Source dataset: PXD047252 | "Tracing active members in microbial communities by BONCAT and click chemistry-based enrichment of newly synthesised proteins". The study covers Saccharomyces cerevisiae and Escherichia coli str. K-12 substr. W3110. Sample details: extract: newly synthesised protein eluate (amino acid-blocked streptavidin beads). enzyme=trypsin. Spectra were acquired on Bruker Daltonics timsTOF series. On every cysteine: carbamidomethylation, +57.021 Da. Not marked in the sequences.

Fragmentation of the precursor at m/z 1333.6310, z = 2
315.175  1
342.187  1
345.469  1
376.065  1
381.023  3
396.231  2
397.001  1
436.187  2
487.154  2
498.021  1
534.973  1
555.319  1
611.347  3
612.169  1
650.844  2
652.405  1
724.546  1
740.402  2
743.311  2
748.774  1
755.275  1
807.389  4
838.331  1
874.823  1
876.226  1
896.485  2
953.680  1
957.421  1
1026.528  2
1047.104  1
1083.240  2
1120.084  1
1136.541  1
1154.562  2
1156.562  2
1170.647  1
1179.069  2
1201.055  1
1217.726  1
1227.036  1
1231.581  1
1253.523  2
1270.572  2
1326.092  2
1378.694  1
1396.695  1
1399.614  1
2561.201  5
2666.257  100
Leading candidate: VTNLTDYGCFVEIEEGVEGLVHVS
Match probability: 0.90
Mods: only the fixed ones
Calculated monoisotopic mass: 2665.2581 Da
Explained intensity: 72%
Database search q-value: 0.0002
Protein: Small ribosomal subunit protein bS1 (rpsA, P0AG69)
Precursor neutral mass: 2665.247 Da
Explained peaks:
2666.257  precursor
2561.201  b23
807.389  b7
611.347  y6
896.485  y9
740.402  y7
1154.562  y11
1270.572  b11
1231.581  b22++
1136.541  y11-H2O
1396.695  y13
1378.694  y13-H2O
1399.614  b12